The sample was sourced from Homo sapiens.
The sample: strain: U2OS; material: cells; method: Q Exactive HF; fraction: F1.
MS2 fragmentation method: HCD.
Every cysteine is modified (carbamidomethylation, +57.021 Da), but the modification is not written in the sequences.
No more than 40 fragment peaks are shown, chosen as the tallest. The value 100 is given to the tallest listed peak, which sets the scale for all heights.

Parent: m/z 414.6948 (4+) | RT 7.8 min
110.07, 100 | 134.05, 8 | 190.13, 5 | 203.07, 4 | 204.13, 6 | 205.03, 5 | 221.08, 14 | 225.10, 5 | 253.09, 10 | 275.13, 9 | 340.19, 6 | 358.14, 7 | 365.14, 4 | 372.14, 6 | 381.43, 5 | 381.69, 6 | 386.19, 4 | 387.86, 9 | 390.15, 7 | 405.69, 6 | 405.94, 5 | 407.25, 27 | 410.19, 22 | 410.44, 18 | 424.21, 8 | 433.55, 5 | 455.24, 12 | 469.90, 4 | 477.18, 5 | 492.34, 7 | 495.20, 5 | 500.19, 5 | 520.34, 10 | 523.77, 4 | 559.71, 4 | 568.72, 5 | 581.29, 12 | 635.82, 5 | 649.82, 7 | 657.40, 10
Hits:
1) RIHIHHDHDHHSD: 0.99
Elemental formula: C69H98N28O21 | Calculated monoisotopic mass: 1654.7461 Da | Cleavages seen: 9 of 12 | Protein match: Zinc transporter ZIP6 (SLC39A6, Q13433) | Taxon: Homo sapiens | Order taken from the database: R1-H3, H6-D7
Peak labels: Imm-H 110.07 | y1 134.05 | y2-H2O 203.07 | b3²⁺ 204.13 | y2 221.08 | internal-HS 225.10 | internal-HD 253.09 | internal-HH 275.13 | y3 358.14 | y6-H2O²⁺ 365.14 | b9³⁺ 387.86 | internal-HHD 390.15 | b3 407.25 | p-H2O⁴⁺ 410.19 | p-NH3⁴⁺ 410.44 | b10³⁺ 433.55 | b7²⁺ 455.24 | y4-H2O 477.18 | a4 492.34 | y4 495.20 | y8²⁺ 500.19 | b4 520.34 | b8²⁺ 523.77 | y9-H2O²⁺ 559.71 | y9²⁺ 568.72 | b9²⁺ 581.29 | b10²⁺ 649.82 | b5 657.40